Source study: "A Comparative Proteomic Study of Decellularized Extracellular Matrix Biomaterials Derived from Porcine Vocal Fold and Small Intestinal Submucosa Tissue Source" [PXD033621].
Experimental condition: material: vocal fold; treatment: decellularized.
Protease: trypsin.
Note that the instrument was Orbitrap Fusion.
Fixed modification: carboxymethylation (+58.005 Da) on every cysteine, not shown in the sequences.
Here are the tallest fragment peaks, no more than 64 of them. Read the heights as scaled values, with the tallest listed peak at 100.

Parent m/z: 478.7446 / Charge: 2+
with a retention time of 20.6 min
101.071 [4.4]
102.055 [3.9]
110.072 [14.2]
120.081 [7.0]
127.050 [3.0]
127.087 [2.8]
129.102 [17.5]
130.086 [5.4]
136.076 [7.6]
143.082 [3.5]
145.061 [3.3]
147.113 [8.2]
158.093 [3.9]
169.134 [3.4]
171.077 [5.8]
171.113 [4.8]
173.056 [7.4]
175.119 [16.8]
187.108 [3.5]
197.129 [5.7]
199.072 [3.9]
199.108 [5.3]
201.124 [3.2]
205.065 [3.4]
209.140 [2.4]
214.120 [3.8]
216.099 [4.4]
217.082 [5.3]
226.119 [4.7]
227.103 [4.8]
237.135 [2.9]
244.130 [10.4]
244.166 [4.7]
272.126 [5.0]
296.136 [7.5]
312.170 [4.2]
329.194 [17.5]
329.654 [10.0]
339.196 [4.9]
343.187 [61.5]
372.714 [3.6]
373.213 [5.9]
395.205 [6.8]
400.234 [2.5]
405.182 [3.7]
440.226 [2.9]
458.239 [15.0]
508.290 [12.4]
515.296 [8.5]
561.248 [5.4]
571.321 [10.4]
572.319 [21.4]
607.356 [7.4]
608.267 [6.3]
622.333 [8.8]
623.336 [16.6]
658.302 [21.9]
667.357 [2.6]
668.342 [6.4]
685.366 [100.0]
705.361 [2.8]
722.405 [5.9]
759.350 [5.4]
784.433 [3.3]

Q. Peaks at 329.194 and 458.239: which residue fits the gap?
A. Gap of 129.045 observed, consistent with residue mass 129.043 for glutamate (E).

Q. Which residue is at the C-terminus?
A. It is arginine (R).

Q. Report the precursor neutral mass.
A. In daltons, 955.475, from (m/z − 1.00728) × 2.

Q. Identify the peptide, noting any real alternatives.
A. GDVNIEGPR
P(correct): 99%

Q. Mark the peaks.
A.
mz,ion
175.119,y1
329.194,y3
458.239,y4
571.321,y5
685.366,y6
343.187,y6²⁺
784.433,y7
173.056,b2
272.126,b3
158.093,y1-NH3
312.170,y3-NH3
440.226,y4-H2O
667.357,y6-H2O
668.342,y6-NH3
145.061,a2
244.130,a3
214.120,internal VN
102.055,Imm-E